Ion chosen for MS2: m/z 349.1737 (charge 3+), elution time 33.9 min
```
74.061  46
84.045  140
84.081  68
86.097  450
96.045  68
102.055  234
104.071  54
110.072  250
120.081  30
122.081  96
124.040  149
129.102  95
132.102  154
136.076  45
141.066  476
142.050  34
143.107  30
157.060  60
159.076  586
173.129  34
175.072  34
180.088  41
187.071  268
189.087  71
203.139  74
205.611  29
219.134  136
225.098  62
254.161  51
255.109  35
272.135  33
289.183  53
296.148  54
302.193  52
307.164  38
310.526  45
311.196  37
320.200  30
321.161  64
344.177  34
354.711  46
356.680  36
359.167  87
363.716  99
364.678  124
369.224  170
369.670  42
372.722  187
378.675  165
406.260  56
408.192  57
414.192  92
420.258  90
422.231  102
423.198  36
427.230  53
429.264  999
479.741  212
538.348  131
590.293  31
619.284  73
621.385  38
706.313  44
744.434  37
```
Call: SDRPYSHAL
Conf.: 99%
Modified residues: none; Formula: C45H68N14O15; Calculated mass: 1044.4989 Da; Cleavages seen: 8 of 8; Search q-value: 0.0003; Protein match: Large ribosomal subunit protein eL27 (RPL27, P61353); Position in protein: 34-42; Protein's organism: Homo sapiens; Observed mass: 1044.499 Da; Order not shown by the fragments: none
Annotated peaks:
```
74.061  46 [n/a]
84.045  140 [n/a]
84.081  68 [n/a]
86.097  450 [L/I immonium]
96.045  68 [n/a]
102.055  234 [n/a]
104.071  54 [n/a]
110.072  250 [H immonium]
120.081  30 [n/a]
122.081  96 [n/a]
124.040  149 [n/a]
129.102  95 [n/a]
132.102  154 [y1]
136.076  45 [Y immonium]
141.066  476 [n/a]
142.050  34 [n/a]
143.107  30 [n/a]
157.060  60 [n/a]
159.076  586 [n/a]
173.129  34 [n/a]
175.072  34 [a2]
180.088  41 [b3^2+]
187.071  268 [n/a]
189.087  71 [n/a]
203.139  74 [y2]
205.611  29 [n/a]
219.134  136 [n/a]
225.098  62 [n/a]
254.161  51 [n/a]
255.109  35 [n/a]
272.135  33 [n/a]
289.183  53 [n/a]
296.148  54 [n/a]
302.193  52 [n/a]
307.164  38 [n/a]
310.526  45 [n/a]
311.196  37 [n/a]
320.200  30 [n/a]
321.161  64 [n/a]
344.177  34 [y6^2+]
354.711  46 [n/a]
356.680  36 [n/a]
359.167  87 [b3]
363.716  99 [n/a]
364.678  124 [n/a]
369.224  170 [n/a]
369.670  42 [n/a]
372.722  187 [n/a]
378.675  165 [n/a]
406.260  56 [n/a]
408.192  57 [n/a]
414.192  92 [n/a]
420.258  90 [n/a]
422.231  102 [y7^2+]
423.198  36 [n/a]
427.230  53 [y4]
429.264  999 [n/a]
479.741  212 [y8^2+]
538.348  131 [n/a]
590.293  31 [y5]
619.284  73 [b5]
621.385  38 [n/a]
706.313  44 [b6]
744.434  37 [n/a]
```

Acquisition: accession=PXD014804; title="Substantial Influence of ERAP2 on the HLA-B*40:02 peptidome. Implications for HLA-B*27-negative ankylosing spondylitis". The material is from Homo sapiens. The sample: strain: HMy2.C1R transfected with HLA-B*40:02; material: B lymphoblastoid cells; extract: HLA class I-bound peptides (W6/32 immunoaffinity, acid elution). Proteolytic digestion was not part of the sample preparation. Data were collected with HCD fragmentation on Q Exactive.